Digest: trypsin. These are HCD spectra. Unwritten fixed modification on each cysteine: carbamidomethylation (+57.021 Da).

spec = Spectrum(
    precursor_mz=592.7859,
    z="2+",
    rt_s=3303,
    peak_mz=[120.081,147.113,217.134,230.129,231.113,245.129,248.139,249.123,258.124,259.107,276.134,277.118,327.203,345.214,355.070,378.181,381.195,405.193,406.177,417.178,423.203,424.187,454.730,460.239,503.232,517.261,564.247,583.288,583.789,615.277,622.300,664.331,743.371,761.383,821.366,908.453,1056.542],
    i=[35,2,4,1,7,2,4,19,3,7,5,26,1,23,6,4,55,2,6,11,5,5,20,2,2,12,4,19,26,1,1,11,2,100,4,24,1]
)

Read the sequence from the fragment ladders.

The precursor at m/z 592.7859 with charge 2+ has a neutral mass of 1183.557 Da.

y series (read from the C-terminus; start 19.018, water plus a proton):
y1 147.113: +128.095 = K
y3 345.214: +198.101 = a gap, perhaps P + T
y4 460.239: +115.025 = D
y5 517.261: +57.022 = G
y6 664.331: +147.070 = F
y7 761.383: +97.052 = P
y8 908.453: +147.070 = F
Gap from the last y ion to MH+: 276.11 = a gap, perhaps E + F

Here is the b series, read from the N-terminus and starting from a proton (1.007):
b2 277.118: +276.111 = a gap, perhaps E + F
b3 424.187: +147.069 = F

These singly charged ions give only part of the sequence: [276.111]FPFGD[198.101]K.

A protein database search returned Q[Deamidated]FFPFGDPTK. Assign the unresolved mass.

Gap 276.111 -> Q[Deamidated]F (276.111)
Gap 198.101 -> PT (198.100)
Calculated mass 1183.555 Da; observed 1183.557 Da.

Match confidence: strong
Other contenders: QFFPFGDPTK via the M+1 peak, very weak
Identified fragments (best match):
immonium F	120.08
y1	147.11
internal FP-CO	217.13
internal FP	245.13
a2	249.12
b2-H2O	259.11
b2	277.12
y3-H2O	327.20
y3	345.21
y7++	381.20
b3-H2O	406.18
internal PFGD	417.18
b3	424.19
y8++	454.73
y4	460.24
b4-H2O	503.23
y5	517.26
internal PFGDPT	615.28
y6	664.33
y7-H2O	743.37
y7	761.38
y8	908.45